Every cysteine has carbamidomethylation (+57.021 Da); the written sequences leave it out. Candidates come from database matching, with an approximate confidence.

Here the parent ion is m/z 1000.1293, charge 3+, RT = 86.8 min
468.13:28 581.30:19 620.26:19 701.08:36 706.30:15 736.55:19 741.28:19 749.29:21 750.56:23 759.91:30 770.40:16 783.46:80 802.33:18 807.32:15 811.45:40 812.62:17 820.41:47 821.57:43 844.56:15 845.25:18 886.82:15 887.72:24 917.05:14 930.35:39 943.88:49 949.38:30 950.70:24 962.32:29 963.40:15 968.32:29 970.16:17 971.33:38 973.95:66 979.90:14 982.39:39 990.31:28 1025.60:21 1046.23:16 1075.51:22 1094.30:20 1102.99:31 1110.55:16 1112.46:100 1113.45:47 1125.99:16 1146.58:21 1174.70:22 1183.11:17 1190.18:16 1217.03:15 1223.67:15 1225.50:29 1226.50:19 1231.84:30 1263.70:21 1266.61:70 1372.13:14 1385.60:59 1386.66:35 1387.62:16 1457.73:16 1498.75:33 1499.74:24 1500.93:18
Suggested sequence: unknown
Neutral mass: 2997.366 Da

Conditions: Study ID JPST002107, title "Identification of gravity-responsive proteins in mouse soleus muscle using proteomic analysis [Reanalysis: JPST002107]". The sample under study is from Mus musculus. Enzyme used for proteolysis: trypsin. MS2 spectra: CID, acquired on LTQ Orbitrap Elite. Fragment tolerance: 0.5 m/z.